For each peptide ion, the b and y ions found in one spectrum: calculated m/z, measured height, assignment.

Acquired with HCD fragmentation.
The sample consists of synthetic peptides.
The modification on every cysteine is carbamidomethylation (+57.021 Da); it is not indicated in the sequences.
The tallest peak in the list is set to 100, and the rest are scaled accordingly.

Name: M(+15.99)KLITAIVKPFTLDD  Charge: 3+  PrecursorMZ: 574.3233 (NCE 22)
134.0448 40 y1
249.0717 100 y2
276.1376 4 b2
302.1804 1 b5++
337.6989 10 b6++
362.1558 7 y3
389.2217 4 b3
394.2409 15 b7++
443.7751 5 b8++
463.2035 2 y4
467.7477 3 y8++
502.3058 11 b4
507.8226 2 b9++
524.2897 5 y9++
603.3535 8 b5
629.8832 9 b11++
674.3906 47 b6
680.4070 39 b12++
707.3246 11 y6
736.9491 84 b13++
787.4746 26 b7
794.4626 61 b14++
835.4196 11 y7
886.5430 21 b8
934.4880 15 y8
1014.6380 2 b9
1047.5721 3 y9

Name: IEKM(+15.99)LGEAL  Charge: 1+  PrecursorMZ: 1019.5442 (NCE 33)
203.1390 6 y2
243.1339 24 b2
371.2289 67 b3
502.2871 12 y5
518.2643 100 b4
631.3484 55 b5
649.3225 21 y6
688.3698 25 b6
777.4175 56 y7
817.4124 57 b7
888.4495 55 b8
906.4601 21 y8

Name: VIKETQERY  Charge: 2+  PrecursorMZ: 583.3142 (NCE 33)
213.1598 9 b2
338.1823 5 y2
341.2547 1 b3
467.2249 4 y3
470.2973 7 b4
477.2380 84 y7++
492.7773 1 b8++
533.7800 21 y8++
595.2834 9 y4
696.3311 50 y5
825.3737 92 y6
953.4687 100 y7
1066.5527 6 y8

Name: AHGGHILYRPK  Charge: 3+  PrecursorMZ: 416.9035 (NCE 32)
147.1128 9 y1
209.1033 32 b2
230.6062 16 b5++
244.1656 15 y2
266.1248 3 b3
287.1483 3 b6++
323.1462 7 b4
400.2667 7 y3
460.2051 57 b5
463.7822 7 y7++
520.8036 10 y9++
563.3300 71 y4
573.2892 10 b6
589.3331 6 y10++
676.4141 100 y5
789.4981 25 y6
1040.6000 1 y9

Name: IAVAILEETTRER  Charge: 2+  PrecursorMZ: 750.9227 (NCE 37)
175.1190 66 y1
185.1284 100 b2
284.1969 84 b3
304.1616 6 y2
355.2340 75 b4
396.2039 12 y6++
468.3181 16 b5
517.2673 16 y8++
573.8093 9 y9++
609.3279 25 y10++
658.8621 34 y11++
662.3580 9 y5
694.3806 31 y12++
791.4006 12 y6
920.4432 22 y7
1033.5272 34 y8
1146.6113 12 y9
1217.6484 19 y10
1326.7263 16 b12

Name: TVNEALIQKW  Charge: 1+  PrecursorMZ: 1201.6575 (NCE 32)
201.1234 9 b2
315.1663 11 b3
333.1921 44 y2
444.2089 55 b4
461.2507 24 y3
515.2460 93 b5
574.3348 29 y4
628.3301 100 b6
687.4188 12 y5
741.4141 30 b7
758.4559 13 y6
869.4727 6 b8
1001.5414 9 y8